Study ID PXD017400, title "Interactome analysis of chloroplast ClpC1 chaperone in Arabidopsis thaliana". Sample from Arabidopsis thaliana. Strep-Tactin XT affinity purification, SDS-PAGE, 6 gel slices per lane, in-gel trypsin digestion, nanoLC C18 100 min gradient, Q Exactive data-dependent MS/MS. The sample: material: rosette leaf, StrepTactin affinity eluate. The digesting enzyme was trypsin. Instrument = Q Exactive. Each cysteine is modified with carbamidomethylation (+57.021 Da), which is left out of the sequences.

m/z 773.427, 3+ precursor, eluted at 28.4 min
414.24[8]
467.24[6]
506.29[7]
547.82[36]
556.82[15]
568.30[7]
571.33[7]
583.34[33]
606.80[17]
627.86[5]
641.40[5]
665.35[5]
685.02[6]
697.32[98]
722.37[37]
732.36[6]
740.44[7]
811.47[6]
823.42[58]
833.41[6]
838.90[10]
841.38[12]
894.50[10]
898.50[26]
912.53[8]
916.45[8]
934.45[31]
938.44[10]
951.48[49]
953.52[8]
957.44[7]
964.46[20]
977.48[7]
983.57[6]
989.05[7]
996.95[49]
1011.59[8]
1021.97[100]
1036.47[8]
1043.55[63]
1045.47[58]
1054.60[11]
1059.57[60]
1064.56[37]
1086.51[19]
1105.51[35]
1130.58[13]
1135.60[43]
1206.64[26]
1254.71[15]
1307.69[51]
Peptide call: TVAAAKVEQITAALQTGTSSDKK
Chance of being right: 0.99
Mods: none; Monoisotopic mass: 2317.2489 Da; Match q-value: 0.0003; Order not fixed by the main ion series: T1-V2, A3-V7, E8-Q9, T18-K23
Peak annotations: y6 = 665.35, y7 +G = 722.37, y8 +T = 823.42, y9 +Q = 951.48, y10 +L = 1064.56, y11 +A = 1135.60, y11^2 = 568.30, y12 +A = 1206.64, y13 +T = 1307.69, y21^2 = 1059.57, b7 = 641.40, b9 +EQ = 898.50, b10 +I = 1011.59, b10^2 = 506.29, b11^2 +T = 556.82, b13 +AA = 1254.71, b13^2 = 627.86, y9-NH3 = 934.45, y9-H2O^2 = 467.24, b11-H2O^2 = 547.82, b12-H2O^2 = 583.34